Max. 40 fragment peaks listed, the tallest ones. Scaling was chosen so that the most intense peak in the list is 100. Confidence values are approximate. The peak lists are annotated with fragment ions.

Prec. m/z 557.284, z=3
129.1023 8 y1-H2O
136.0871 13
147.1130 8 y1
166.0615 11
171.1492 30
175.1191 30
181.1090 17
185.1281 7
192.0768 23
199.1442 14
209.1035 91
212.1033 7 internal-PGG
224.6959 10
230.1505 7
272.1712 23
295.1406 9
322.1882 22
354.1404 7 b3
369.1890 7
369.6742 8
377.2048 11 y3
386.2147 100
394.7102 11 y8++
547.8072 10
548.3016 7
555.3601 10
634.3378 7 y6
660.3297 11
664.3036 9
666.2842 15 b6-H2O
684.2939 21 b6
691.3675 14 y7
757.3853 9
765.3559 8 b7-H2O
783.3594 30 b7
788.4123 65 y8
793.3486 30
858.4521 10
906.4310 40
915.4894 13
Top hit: SEHTTQVVPGGTVTEK, 0.99
Formula: C70H116N20O27
Theoretical neutral mass: 1668.8319 Da
Explained intensity: 27%
Cleavages seen: 8 of 15
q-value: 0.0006

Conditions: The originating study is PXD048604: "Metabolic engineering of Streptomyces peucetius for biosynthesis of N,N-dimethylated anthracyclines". Sample species: Streptomyces peucetius subsp. caesius. Proteolysis was carried out with trypsin. Precursors were fragmented using HCD; instrument: Q Exactive HF.